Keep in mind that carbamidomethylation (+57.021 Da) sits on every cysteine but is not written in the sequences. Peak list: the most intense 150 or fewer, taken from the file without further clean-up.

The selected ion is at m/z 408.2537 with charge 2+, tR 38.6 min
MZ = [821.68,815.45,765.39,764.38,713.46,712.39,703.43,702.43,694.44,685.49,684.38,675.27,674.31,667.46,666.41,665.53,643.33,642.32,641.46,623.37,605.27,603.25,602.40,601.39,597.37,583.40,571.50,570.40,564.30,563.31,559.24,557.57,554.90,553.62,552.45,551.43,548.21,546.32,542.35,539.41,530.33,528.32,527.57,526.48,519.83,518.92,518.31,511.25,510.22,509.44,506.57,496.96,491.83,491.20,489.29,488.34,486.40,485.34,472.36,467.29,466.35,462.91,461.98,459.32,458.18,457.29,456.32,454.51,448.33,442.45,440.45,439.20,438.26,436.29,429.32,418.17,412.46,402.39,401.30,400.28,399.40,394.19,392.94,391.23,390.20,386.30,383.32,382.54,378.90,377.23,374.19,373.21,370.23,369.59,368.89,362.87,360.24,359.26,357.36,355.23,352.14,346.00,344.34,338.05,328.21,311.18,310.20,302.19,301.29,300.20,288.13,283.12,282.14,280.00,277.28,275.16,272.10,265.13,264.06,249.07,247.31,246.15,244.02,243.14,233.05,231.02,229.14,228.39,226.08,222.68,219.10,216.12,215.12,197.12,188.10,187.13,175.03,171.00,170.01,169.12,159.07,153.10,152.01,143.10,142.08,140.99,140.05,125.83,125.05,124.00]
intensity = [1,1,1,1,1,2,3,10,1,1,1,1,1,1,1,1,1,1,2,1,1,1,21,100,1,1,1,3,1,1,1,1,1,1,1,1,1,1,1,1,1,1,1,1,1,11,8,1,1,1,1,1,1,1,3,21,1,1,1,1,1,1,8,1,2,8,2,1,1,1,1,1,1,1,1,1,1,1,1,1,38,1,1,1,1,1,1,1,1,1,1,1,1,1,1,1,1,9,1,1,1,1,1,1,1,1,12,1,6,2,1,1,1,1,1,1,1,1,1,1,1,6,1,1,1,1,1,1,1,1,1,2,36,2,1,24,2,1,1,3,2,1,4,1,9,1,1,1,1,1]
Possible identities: {"LTLELAR": 0.99}
Modified residues: none; Formula: C36H66N10O11; Calculated mass: 814.4913 Da; Precursor error: +2.0 ppm; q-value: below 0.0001; Protein's organism: Cutibacterium granulosum; Observed mass: 814.493 Da
Marked peaks: y1 (175.03); y2 (246.15); y3 (359.26); y4 (488.34); y5 (601.39); y5²⁺ (301.29); y6 (702.43); b2 (215.12); b4 (457.29); b5 (570.40); b3-H2O (310.20); a2 (187.13); a3 (300.20); parent-H2O²⁺ (399.40); y3 M+1 (360.24); b4 M+1 (458.18); y4 M+1 (489.29); b5 M+1 (571.50); y5 M+1 (602.40); y6 M+1 (703.43)

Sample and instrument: Source species: Cutibacterium granulosum DSM 20700. Proteins were subjected to digestion with trypsin. MS2 spectra: CID, acquired on Orbitrap Fusion Lumos. Fragment tolerance: 0.5 m/z.